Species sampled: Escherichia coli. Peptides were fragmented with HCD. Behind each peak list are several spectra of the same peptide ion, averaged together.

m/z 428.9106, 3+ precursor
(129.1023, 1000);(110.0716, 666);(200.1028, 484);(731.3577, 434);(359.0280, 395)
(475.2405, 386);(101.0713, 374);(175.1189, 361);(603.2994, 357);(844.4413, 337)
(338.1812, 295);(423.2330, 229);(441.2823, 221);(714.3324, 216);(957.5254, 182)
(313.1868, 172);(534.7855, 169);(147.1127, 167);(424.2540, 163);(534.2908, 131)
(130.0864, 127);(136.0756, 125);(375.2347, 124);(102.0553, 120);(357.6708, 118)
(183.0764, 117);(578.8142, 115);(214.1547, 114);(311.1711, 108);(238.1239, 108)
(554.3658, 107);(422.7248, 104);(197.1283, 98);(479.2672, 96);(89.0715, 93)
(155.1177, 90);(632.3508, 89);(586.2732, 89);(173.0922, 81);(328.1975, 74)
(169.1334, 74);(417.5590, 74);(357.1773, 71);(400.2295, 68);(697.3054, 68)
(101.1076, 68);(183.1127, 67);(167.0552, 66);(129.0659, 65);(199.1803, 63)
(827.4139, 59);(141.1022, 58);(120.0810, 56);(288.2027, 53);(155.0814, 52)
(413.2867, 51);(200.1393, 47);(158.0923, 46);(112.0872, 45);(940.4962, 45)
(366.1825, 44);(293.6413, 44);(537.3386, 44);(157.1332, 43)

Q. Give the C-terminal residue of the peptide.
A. Arginine, written R.

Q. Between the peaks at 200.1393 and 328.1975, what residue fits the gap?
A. The distance between the peaks is 128.0582, which fits the residue mass of glutamine (Q), 128.0586.

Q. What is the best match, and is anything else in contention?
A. KAQIIQQHYR
Assignment confidence: 99%
Not ruled out: n/a

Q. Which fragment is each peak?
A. 110.0716 immonium H, 200.1028 internal-AQ, 731.3577 y5, 475.2405 y3, 101.0713 immonium Q, 175.1189 y1, 603.2994 y4, 844.4413 y6, 338.1812 y2, 423.2330 precursor-NH3^3, 441.2823 b4, 714.3324 y5-NH3, 957.5254 y7, 313.1868 internal-AQI, 534.7855 y8-NH3^2, 424.2540 b4-NH3, 136.0756 immonium Y, 357.6708 y5-NH3^2, 578.8142 y9^2, 311.1711 b3-NH3, 238.1239 y3^2, 554.3658 b5, 422.7248 y6^2, 479.2672 y7^2, 586.2732 y4-NH3, 328.1975 b3, 101.1076 a1, 183.1127 b2-NH3, 827.4139 y6-NH3, 413.2867 a4, 200.1393 b2, 158.0923 y1-NH3, 112.0872 immonium R-NH3, 940.4962 y7-NH3, 366.1825 y5^2, 293.6413 y4-NH3^2, 537.3386 b5-NH3